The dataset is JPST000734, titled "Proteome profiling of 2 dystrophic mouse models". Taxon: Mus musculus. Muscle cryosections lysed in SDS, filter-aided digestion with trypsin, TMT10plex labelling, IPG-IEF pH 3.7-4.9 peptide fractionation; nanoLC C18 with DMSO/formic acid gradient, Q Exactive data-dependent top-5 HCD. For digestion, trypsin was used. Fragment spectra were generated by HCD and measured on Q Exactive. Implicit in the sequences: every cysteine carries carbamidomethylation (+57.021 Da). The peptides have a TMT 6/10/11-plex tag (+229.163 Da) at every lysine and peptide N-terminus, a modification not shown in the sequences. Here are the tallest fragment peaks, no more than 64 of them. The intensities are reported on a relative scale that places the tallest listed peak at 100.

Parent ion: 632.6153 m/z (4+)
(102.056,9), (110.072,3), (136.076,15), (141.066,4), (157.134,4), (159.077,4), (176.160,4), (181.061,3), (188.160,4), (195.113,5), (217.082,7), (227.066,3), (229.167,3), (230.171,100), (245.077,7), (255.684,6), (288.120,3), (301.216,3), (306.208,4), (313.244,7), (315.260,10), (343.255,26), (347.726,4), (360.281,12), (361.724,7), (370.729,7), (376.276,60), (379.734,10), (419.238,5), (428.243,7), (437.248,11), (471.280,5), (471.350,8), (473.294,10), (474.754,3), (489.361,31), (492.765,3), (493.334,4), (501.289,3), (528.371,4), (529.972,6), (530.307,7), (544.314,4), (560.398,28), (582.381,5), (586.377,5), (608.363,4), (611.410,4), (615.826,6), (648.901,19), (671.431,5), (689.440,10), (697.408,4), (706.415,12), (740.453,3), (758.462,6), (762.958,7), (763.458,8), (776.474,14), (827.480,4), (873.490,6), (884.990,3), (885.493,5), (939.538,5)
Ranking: no reliable match
Observed mass: 2526.432 Da